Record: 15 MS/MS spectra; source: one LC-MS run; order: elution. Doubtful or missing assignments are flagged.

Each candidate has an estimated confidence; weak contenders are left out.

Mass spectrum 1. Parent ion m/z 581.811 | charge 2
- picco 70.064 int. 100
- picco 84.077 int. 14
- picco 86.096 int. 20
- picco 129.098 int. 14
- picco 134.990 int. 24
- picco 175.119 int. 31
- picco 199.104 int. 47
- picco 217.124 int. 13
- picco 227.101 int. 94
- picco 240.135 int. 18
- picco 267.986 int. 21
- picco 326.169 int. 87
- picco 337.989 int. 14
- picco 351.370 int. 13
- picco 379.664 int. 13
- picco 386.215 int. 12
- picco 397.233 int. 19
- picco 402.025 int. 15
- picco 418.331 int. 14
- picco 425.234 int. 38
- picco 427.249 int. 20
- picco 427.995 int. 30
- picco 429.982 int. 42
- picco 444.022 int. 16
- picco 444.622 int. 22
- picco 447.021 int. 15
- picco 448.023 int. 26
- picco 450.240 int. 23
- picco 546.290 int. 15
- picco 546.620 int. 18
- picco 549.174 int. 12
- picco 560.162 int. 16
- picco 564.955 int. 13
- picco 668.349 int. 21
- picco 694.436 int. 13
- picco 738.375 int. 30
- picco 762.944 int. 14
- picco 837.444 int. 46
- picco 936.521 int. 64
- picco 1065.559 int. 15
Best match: PEVVAEYTVR
Confidence: 99%
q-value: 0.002
From protein: Fructose-bisphosphate aldolase (L484_013808, W9QQH1)
Termini: one end was not made by the enzyme
What each peak is: 70.064 is immonium P; 175.119 is y1; 199.104 is a2; 227.101 is b2; 326.169 is b3; 425.234 is b4; 738.375 is y6; 837.444 is y7; 936.521 is y8; 1065.559 is y9

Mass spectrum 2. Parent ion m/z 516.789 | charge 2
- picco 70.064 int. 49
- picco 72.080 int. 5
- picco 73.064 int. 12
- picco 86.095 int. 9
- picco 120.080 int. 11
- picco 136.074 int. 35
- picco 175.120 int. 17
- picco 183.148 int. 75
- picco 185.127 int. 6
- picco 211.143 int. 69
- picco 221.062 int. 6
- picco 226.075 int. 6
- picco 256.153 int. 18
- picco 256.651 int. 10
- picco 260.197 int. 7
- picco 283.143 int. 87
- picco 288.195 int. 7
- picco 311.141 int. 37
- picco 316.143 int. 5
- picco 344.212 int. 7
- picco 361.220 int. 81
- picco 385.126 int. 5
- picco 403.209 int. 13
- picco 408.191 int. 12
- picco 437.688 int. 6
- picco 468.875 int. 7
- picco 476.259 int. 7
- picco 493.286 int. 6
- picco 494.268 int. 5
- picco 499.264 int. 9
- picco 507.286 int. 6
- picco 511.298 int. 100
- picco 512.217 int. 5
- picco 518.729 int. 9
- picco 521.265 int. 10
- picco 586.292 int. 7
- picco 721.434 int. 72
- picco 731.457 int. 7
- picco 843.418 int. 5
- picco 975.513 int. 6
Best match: no confident match

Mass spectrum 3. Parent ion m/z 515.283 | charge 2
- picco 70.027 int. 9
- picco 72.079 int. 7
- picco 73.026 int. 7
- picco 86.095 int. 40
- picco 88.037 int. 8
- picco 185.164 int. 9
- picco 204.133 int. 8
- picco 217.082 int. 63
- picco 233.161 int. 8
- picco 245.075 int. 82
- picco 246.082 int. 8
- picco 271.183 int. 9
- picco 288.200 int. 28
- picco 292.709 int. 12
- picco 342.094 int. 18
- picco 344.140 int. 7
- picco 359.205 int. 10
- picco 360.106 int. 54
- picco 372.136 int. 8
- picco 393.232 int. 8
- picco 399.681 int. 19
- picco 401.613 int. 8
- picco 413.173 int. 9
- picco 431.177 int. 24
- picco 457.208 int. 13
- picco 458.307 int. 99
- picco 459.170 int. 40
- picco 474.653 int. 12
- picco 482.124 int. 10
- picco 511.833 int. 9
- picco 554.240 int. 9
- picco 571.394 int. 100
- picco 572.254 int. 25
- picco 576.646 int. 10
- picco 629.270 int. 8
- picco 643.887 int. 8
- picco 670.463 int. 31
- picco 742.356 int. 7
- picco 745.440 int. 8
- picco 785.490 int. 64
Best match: EDDVLGILR
Confidence: 75%
Close rivals: something else (prob. 25%)
What each peak is: 72.079 is immonium V; 86.095 is immonium L/I; 217.082 is a2; 245.075 is b2; 288.200 is y2; 342.094 is b3-H2O; 360.106 is b3; 431.177 is a4; 458.307 is y4; 459.170 is b4; 554.240 is b5-H2O; 571.394 is y5; 572.254 is b5; 629.270 is b6; 670.463 is y6; 742.356 is b7; 785.490 is y7

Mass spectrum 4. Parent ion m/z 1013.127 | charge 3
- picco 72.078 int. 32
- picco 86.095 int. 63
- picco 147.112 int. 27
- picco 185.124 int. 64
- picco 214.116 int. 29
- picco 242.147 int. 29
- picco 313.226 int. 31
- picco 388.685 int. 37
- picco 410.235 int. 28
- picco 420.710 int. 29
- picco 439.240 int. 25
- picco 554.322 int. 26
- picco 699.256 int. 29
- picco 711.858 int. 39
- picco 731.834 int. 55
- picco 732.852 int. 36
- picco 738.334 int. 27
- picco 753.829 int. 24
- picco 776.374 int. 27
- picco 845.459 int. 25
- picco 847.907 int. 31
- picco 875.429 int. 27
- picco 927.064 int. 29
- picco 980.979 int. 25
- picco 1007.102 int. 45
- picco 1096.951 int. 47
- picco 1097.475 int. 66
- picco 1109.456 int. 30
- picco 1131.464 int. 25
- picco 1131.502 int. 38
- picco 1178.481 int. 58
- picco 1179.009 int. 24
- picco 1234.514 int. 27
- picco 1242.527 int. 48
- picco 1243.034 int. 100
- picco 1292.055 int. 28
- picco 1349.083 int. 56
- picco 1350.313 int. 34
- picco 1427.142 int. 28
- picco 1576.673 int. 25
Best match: LAGVNVQYYEDETAPTGTC[Carbamidomethyl]AVC[Carbamidomethyl]VVGGER plus a sodium ion in place of a proton (+21.982 Da), site not determined
Confidence: 40%
Close rivals: something else (prob. 60%)
What each peak is: 72.078 is immonium V; 86.095 is immonium L/I; 185.124 is b2; 214.116 is int(VGG); 242.147 is b3; 388.685 is y7++; 554.322 is b6; 731.834 is y14++; 776.374 is y7; 845.459 is b8; 875.429 is y8; 1007.102 is precursor-H2O+++; 1096.951 is y20++; 1178.481 is y21++; 1242.527 is y22++; 1243.034 is y22++ M+1; 1292.055 is y23++; 1349.083 is y24++

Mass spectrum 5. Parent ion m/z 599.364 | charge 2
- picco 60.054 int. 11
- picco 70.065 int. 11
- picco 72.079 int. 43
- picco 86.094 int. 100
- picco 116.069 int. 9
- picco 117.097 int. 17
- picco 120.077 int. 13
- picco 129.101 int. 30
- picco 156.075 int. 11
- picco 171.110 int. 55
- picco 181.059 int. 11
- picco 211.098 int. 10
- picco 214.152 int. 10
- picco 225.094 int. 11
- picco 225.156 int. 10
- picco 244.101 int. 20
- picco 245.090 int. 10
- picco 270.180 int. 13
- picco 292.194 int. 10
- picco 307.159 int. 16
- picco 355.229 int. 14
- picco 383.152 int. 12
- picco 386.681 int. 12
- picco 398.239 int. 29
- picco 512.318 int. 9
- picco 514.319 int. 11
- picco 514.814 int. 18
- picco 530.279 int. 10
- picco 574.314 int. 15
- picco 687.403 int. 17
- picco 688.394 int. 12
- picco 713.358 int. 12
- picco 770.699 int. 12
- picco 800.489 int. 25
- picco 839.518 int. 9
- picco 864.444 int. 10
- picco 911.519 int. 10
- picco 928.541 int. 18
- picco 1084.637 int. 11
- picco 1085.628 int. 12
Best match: IGVQIIQ[Deamidated]NALK
Confidence: 50%
Close rivals: IGVQIIQN[Deamidated]ALK (prob. 40%); IGVQIIQ[Deamidated]NAIK (prob. 10%)
What each peak is, taking the likeliest candidate: 72.079 is immonium V; 86.094 is immonium L/I; 129.101 is y1-H2O; 171.110 is b2; 270.180 is b3; 398.239 is b4; 514.319 is y9++; 574.314 is y5; 687.403 is y6; 800.489 is y7; 911.519 is y8-NH3; 928.541 is y8; 1084.637 is y10

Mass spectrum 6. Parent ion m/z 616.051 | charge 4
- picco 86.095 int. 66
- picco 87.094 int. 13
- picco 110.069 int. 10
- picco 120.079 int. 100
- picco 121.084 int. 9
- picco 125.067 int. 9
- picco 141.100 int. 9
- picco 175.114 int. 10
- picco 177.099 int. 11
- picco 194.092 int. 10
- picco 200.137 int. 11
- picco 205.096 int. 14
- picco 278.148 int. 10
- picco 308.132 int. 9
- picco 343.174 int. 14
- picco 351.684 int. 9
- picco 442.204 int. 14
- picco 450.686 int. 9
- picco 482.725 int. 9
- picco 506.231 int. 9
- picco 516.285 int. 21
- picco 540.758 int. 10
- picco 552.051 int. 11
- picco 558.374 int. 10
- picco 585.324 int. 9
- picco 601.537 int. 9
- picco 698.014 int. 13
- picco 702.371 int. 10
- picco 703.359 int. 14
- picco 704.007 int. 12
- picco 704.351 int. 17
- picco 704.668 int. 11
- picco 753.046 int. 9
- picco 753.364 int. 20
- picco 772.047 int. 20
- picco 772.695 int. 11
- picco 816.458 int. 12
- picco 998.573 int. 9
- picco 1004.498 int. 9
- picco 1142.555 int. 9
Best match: FGFNDAFNYKEEPDLDAALKR as its M+1 isotope
Confidence: 30%
Close rivals: FGFN[Deamidated]DAFNYKEEPDLDAALKR (prob. 10%); FGFNDAFN[Deamidated]YKEEPDLDAALKR (prob. 5%); something else (prob. 55%)
Deamidation and a 13C precursor both add about 1 Da.
What each peak is, taking the likeliest candidate: 86.095 is immonium L/I; 120.079 is immonium F; 121.084 is immonium F M+1; 177.099 is a2; 200.137 is y3-NH3++; 205.096 is b2; 558.374 is y5; 998.573 is y9

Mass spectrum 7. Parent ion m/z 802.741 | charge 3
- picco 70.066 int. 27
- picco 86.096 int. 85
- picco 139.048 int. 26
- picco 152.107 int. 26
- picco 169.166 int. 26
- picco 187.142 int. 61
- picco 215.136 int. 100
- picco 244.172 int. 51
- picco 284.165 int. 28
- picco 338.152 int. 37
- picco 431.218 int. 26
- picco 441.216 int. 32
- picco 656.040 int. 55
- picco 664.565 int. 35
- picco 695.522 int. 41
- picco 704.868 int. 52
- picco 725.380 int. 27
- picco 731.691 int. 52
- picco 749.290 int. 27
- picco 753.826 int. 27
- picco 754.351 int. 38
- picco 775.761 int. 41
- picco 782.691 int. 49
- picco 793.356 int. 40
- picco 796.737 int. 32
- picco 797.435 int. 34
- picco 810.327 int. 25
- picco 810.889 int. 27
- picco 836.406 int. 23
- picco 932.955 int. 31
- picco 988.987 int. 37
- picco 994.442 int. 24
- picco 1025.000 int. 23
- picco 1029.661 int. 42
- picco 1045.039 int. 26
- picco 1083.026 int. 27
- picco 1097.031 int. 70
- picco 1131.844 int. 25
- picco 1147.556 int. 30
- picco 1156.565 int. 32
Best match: no reliable match

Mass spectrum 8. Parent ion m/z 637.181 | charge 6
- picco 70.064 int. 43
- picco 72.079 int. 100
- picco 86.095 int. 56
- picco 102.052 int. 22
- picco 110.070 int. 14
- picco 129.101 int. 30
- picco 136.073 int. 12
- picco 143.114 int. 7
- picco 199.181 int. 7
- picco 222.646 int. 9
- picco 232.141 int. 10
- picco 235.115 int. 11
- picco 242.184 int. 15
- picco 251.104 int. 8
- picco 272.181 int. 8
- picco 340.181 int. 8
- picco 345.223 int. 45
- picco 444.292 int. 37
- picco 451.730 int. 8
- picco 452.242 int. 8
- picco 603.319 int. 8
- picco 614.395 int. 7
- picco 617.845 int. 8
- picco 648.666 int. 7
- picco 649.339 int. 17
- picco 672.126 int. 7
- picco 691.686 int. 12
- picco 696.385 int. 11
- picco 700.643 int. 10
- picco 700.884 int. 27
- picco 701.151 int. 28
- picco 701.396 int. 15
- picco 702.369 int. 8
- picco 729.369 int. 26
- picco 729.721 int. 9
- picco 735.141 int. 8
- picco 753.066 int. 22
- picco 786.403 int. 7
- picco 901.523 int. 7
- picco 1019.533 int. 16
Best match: LKPTSSYLEPGGTIEIPHPLESLHHEVELAVVIGR
Confidence: 60%
Close rivals: something else (prob. 40%)
What each peak is: 70.064 is immonium P; 72.079 is immonium V; 86.095 is immonium L/I; 110.070 is immonium H; 136.073 is immonium Y; 222.646 is y4++; 232.141 is y2; 242.184 is b2; 272.181 is y5++; 345.223 is y3; 444.292 is y4; 614.395 is y6; 1019.533 is b9

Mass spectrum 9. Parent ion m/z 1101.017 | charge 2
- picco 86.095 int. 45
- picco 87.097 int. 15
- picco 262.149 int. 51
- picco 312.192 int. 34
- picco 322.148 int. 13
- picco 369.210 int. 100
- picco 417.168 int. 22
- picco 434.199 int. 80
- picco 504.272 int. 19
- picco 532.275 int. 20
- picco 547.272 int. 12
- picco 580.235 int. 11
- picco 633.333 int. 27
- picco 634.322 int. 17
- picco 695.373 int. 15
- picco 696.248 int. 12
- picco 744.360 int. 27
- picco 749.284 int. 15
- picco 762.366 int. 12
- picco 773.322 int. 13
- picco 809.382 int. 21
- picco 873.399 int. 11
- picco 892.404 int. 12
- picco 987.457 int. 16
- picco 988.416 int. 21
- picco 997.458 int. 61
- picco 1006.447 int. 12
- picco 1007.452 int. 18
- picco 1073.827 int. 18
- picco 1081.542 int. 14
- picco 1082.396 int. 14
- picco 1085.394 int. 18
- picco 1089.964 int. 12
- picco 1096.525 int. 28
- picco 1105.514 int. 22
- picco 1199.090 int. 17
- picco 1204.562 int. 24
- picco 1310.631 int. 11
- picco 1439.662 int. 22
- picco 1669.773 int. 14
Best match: [Formyl]-GILGYTEEDVVSTDFIGDSR
Confidence: 90%
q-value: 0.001
From protein: glyceraldehyde-3-phosphate dehydrogenase (phosphorylating) (g3pdh, A0A1S6PVK8)
What each peak is: 86.095 is immonium L/I; 262.149 is y2; 312.192 is b3; 369.210 is b4; 417.168 is y4-NH3; 434.199 is y4; 532.275 is b5; 633.333 is b6; 744.360 is b7-H2O; 762.366 is b7; 809.382 is y7; 873.399 is b8-H2O; 892.404 is y8-H2O; 988.416 is b9-H2O; 997.458 is y9; 1006.447 is b9; 1096.525 is y10; 1105.514 is b10; 1204.562 is b11; 1310.631 is y12; 1439.662 is y13; 1669.773 is y15

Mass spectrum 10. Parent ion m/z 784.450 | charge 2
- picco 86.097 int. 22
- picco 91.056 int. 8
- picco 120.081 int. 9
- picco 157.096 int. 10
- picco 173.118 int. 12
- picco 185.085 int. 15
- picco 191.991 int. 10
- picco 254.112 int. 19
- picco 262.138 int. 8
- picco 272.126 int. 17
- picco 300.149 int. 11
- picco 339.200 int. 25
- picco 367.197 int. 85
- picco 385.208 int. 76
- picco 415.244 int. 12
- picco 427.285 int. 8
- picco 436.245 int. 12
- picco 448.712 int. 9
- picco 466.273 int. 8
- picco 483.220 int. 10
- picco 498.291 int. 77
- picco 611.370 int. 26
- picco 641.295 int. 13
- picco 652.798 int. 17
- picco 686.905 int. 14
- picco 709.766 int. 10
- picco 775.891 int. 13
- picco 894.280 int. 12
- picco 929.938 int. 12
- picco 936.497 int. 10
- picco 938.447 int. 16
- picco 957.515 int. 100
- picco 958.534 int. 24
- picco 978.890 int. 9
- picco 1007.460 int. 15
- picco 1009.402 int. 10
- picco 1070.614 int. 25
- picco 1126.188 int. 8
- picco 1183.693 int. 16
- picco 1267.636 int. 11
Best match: [Formyl]-GVSILLPTDVVIADK
Confidence: 25%
Close rivals: GVS[Formyl]ILLPTDVVIADK (prob. 10%); something else (prob. 65%)
Too few site-determining ions to place the modification firmly.
What each peak is, taking the likeliest candidate: 86.097 is immonium L/I; 157.096 is a2; 254.112 is b3-H2O; 262.138 is y2; 272.126 is b3; 367.197 is b4-H2O; 385.208 is b4; 498.291 is b5; 611.370 is b6; 957.515 is y9; 1070.614 is y10; 1183.693 is y11

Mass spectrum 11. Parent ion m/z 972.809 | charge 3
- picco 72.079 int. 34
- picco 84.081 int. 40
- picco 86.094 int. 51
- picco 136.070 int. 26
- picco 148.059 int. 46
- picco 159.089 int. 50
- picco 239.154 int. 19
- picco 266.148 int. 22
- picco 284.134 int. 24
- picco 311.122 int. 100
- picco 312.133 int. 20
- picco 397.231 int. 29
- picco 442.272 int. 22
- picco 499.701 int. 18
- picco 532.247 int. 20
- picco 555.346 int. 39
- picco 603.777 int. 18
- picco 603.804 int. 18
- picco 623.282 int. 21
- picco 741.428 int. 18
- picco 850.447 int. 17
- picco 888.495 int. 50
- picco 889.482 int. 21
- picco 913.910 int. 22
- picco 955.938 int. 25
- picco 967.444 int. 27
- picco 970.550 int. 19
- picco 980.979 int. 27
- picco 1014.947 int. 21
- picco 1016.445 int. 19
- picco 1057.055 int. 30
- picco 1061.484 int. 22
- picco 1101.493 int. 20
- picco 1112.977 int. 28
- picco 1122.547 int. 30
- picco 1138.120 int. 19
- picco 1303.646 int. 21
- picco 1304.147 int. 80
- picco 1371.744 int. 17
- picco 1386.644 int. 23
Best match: KEIALWFPEGTVNWQ[Deamidated]SNAHPWIYE
Confidence: 40%
Close rivals: KEIALWFPEGTVN[Deamidated]WQSNAHPWIYE (prob. 25%); KEIALWFPEGTVNWQSN[Deamidated]AHPWIYE (prob. 20%); something else (prob. 15%)
Too few site-determining ions to place the modification firmly.
From protein: Nucleoside diphosphate kinase (L484_001634, W9SL33)
What each peak is, taking the likeliest candidate: 72.079 is immonium V; 84.081 is immonium K-NH3; 86.094 is immonium L/I; 148.059 is y1; 159.089 is immonium W; 311.122 is y2; 442.272 is b4; 555.346 is b5; 623.282 is y10++; 741.428 is b6; 888.495 is b7; 1014.947 is y17++; 1303.646 is b22++; 1371.744 is b12

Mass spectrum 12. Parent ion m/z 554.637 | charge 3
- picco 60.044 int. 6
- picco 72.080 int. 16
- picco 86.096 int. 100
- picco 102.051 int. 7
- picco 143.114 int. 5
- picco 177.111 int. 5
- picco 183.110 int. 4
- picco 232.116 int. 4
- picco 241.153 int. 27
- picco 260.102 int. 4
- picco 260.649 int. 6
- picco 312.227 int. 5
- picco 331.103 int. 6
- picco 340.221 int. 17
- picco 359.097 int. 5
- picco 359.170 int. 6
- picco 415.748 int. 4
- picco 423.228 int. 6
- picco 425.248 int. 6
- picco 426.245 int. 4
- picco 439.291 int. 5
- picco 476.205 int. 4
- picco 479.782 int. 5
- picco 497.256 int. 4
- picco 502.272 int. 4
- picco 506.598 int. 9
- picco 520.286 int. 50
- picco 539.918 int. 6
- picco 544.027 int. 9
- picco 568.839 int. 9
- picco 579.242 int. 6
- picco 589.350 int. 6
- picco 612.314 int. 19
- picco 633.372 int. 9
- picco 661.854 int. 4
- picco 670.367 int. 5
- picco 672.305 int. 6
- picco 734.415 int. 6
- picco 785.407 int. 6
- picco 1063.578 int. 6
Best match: [Formyl]-VLVVC[Carbamidomethyl]SELTIPTFR
Confidence: 85%
Close rivals: something else (prob. 15%)
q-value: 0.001
What each peak is: 60.044 is immonium S; 72.080 is immonium V; 86.096 is immonium L/I; 241.153 is b2; 260.649 is y4++; 312.227 is a3; 340.221 is b3; 415.748 is y7-NH3++; 423.228 is y3; 439.291 is b4; 502.272 is y4-H2O; 520.286 is y4; 612.314 is y10++; 633.372 is y5; 661.854 is y11++; 734.415 is y6; 1063.578 is y9

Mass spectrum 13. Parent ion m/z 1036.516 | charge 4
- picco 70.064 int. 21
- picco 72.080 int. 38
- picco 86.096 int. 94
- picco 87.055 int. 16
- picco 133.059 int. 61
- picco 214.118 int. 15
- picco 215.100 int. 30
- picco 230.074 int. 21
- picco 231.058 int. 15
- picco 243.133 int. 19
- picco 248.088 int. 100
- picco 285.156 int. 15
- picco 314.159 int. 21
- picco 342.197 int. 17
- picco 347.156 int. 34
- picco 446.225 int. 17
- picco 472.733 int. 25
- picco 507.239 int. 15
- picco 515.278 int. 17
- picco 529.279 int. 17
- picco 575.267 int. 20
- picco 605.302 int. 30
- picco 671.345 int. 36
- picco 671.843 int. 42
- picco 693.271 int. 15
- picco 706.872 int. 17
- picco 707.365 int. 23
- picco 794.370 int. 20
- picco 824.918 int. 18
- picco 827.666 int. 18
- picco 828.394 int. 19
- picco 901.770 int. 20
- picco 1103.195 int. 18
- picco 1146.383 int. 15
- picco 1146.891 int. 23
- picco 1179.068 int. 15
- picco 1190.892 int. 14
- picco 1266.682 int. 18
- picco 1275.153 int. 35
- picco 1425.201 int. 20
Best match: FRSDVPQGGLANVAATVMNLHGLEAPSN[Deamidated]YETTLIEVVDN
Confidence: 40%
Close rivals: FRSDVPQGGLANVAATVMNLHGLEAPSNYETTLIEVVDN as its M+1 isotope (prob. 25%); FRSDVPQGGLAN[Deamidated]VAATVMNLHGLEAPSNYETTLIEVVDN (prob. 10%); FRSDVPQGGLANVAATVMN[Deamidated]LHGLEAPSNYETTLIEVVDN (prob. 5%); something else (prob. 20%)
What each peak is, taking the likeliest candidate: 70.064 is immonium P; 72.080 is immonium V; 86.096 is immonium L/I; 87.055 is immonium N; 133.059 is y1; 214.118 is int(NV); 230.074 is y2-H2O; 231.058 is y2-NH3; 243.133 is int(LE); 248.088 is y2; 285.156 is int(ANV); 347.156 is y3; 446.225 is y4; 472.733 is b9++; 529.279 is b10++; 575.267 is y5; 605.302 is b5; 671.345 is b13++; 671.843 is b13++ M+1; 693.271 is int(PSN[Deamidated]YET); 706.872 is b14++; 1275.153 is b25++

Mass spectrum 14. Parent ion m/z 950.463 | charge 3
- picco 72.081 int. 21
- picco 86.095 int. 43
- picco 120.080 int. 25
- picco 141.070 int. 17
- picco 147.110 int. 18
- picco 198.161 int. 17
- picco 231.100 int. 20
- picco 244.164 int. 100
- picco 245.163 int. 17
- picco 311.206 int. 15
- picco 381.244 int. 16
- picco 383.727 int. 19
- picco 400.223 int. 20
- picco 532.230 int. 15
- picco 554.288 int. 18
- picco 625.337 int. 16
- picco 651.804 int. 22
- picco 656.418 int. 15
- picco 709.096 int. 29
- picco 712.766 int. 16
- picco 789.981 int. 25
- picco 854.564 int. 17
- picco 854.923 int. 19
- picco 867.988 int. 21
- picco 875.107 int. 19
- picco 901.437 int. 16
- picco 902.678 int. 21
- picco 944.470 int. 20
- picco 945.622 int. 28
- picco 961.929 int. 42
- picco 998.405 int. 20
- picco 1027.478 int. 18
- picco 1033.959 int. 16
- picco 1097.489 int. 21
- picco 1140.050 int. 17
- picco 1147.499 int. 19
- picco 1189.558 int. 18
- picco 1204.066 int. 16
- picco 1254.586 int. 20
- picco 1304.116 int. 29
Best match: LDITELLEDLDAEEDENVVVTLVPK + a calcium ion in place of two protons (+37.947 Da) (site open)
Confidence: 40%
Close rivals: something else (prob. 60%)
What each peak is: 72.081 is immonium V; 86.095 is immonium L/I; 147.110 is y1; 244.164 is y2; 656.418 is y6; 854.564 is y8; 944.470 is precursor-H2O+++; 1204.066 is y21++; 1254.586 is y22++

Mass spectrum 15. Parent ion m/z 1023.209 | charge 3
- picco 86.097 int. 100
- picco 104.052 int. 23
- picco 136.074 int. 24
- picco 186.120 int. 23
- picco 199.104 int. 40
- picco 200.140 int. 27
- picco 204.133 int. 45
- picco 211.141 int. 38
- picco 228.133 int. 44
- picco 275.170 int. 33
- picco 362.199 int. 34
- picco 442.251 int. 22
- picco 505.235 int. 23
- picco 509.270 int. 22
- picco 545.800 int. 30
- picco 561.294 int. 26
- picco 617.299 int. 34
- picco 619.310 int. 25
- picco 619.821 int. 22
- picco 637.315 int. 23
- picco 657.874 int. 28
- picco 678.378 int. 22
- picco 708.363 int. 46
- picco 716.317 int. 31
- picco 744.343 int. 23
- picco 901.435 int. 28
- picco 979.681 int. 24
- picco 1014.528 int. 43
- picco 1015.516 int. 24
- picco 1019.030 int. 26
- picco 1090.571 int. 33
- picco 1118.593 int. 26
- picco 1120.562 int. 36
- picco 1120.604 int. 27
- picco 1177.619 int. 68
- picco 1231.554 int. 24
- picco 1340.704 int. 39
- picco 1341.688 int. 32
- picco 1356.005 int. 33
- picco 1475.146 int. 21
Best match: NLSFVEAASLPLALETAYGGLELAQFSAGK
Confidence: 40%
Close rivals: something else (prob. 60%)
What each peak is: 86.097 is immonium L/I; 136.074 is immonium Y; 200.140 is a2; 204.133 is y2; 211.141 is int(LP); 228.133 is b2; 275.170 is y3; 362.199 is y4; 509.270 is y5; 561.294 is b5; 619.310 is y6-H2O; 708.363 is y7; 744.343 is b7-NH3; 901.435 is b9-H2O; 1014.528 is b10-H2O; 1015.516 is b10-NH3; 1118.593 is y22++; 1120.604 is y11; 1177.619 is y12

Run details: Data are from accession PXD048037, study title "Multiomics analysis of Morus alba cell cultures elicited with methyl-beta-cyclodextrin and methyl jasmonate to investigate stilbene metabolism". Sample species: Morus alba. Experimental condition: material: suspension culture cells; extract: total protein, phenol extraction, tryptic digest; time: 72 h. enzyme=trypsin. Run on 6550 iFunnel Q-TOF LC/MS, fragmented with CID.